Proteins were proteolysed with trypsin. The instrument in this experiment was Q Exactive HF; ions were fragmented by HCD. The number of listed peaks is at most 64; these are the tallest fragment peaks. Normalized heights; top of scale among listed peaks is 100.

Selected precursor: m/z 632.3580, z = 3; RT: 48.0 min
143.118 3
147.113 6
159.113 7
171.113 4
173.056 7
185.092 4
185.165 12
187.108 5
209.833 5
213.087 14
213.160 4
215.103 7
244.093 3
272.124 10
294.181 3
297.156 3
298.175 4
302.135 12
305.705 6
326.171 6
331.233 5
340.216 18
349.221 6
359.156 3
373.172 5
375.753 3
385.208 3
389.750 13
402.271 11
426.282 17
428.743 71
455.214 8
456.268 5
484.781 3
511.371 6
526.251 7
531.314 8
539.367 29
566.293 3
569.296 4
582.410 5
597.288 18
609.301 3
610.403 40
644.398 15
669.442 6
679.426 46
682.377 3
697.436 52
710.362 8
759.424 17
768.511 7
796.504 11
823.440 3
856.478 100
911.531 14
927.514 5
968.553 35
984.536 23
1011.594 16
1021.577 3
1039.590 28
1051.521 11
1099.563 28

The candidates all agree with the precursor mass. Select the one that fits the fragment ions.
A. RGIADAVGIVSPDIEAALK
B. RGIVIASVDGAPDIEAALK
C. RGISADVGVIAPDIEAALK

Option B, RGIVIASVDGAPDIEAALK. b and y ions with a match: 9 for A, 23 for B and 12 for C.

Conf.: 0.99
Annotation: {"147.113": "y1", "331.233": "y3", "402.271": "y4", "531.314": "y5", "644.398": "y6", "759.424": "y7", "856.478": "y8", "428.743": "y8^2", "927.514": "y9", "984.536": "y10", "1099.563": "y11", "426.282": "b4", "539.367": "b5", "610.403": "b6", "305.705": "b6^2", "697.436": "b7", "349.221": "b7^2", "796.504": "b8", "911.531": "b9", "456.268": "b9^2", "968.553": "b10", "484.781": "b10^2", "1039.590": "b11", "679.426": "b7-H2O", "340.216": "b7-H2O^2", "389.750": "b8-H2O^2", "1021.577": "b11-H2O", "511.371": "a5", "582.410": "a6", "669.442": "a7", "768.511": "a8", "1011.594": "a11", "143.118": "internal GI-CO", "159.113": "internal SV-CO", "171.113": "internal GI", "173.056": "internal DG", "185.092": "internal PD-CO", "185.165": "internal IV-CO", "187.108": "internal SV", "213.087": "internal PD", "213.160": "internal IV", "215.103": "internal VD", "244.093": "internal DGA", "272.124": "internal VDG", "302.135": "internal SVD", "326.171": "internal PDI", "359.156": "internal SVDG", "373.172": "internal ASVD", "385.208": "internal IEAA", "455.214": "internal PDIE", "526.251": "internal PDIEA", "597.288": "internal PDIEAA"}